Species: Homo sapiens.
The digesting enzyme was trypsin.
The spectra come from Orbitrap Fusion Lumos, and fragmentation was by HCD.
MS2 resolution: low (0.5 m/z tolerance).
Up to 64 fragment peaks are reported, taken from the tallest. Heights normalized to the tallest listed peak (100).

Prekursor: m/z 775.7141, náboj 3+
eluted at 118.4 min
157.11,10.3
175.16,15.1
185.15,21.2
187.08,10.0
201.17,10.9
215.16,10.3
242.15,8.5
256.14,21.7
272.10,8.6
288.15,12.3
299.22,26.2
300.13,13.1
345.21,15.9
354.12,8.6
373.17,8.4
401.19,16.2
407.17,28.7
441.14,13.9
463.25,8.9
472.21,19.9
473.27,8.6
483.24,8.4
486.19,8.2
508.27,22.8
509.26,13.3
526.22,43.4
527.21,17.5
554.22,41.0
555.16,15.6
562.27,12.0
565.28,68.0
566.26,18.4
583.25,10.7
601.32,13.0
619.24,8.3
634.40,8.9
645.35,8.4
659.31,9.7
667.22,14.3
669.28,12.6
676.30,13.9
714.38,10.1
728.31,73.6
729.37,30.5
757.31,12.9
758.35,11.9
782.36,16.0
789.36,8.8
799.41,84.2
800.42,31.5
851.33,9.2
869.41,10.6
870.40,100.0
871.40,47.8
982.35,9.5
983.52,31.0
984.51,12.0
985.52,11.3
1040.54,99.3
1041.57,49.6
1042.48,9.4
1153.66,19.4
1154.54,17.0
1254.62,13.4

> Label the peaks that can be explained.
175.16 -> y_1 | 288.15 -> y_2 | 345.21 -> y_3 | 508.27 -> y_4 | 565.28 -> y_5 | 799.41 -> y_7 | 870.40 -> y_8 | 983.52 -> y_9 | 1040.54 -> y_10 | 1153.66 -> y_11 | 1254.62 -> y_12 | 185.15 -> b_2 | 256.14 -> b_3 | 407.17 -> b_4 | 554.22 -> b_5 | 667.22 -> b_6 | 782.36 -> b_7 | 869.41 -> b_8 | 851.33 -> b_8-H2O | 982.35 -> b_9-H2O | 634.40 -> b_12-H2O^2+ | 526.22 -> a_5 | 157.11 -> a_2 or y_1-H2O | 728.31 -> y_6 or b_14^2+ | 555.16 -> b_5 M+1 | 566.26 -> y_5 M+1 | 800.42 -> y_7 M+1 | 871.40 -> y_8 M+1 | 984.51 -> y_9 M+1 | 1041.57 -> y_10 M+1 | 1154.54 -> y_11 M+1

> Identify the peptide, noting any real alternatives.
LAAC[Trioxidation]FLDSMATLGLAAYGYGIR, strong

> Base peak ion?
It is y_8 at m/z 870.40: the last 8 residues (AAYGYGIR), charge 1+.

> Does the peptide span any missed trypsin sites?
No site was missed.

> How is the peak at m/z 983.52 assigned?
At m/z 983.52: y_9, corresponding to the last 9 residues (LAAYGYGIR), charge 1+.